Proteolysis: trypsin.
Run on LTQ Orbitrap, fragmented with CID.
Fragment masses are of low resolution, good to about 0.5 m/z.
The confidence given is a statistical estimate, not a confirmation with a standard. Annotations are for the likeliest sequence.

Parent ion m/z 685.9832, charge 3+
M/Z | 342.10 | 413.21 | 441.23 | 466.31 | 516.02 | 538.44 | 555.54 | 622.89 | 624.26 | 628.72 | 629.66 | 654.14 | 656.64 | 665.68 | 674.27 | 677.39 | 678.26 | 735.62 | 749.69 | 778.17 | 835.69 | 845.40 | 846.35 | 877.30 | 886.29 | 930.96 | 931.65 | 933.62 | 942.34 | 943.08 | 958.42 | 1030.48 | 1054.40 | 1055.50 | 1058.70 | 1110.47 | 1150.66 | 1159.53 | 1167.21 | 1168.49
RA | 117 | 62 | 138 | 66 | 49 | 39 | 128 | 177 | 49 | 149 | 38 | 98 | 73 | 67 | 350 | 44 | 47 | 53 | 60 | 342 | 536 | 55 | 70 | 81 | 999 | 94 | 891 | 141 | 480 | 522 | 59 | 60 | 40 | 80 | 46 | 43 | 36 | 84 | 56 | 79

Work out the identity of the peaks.
1110.47: y10+ | 555.54: y10++ | 624.26: y11++ | 778.17: y14++ | 835.69: y15++ | 886.29: y16++ | 942.34: y17++ | 628.72: y17+++ | 846.35: b16++ | 933.62: y17-H2O++ | 622.89: y17-H2O+++ | 877.30: y16-H2O++ or y16-NH3++

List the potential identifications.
{"ATLTDGSYHPVDSSEMAFK": "99%"}

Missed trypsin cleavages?
It has none.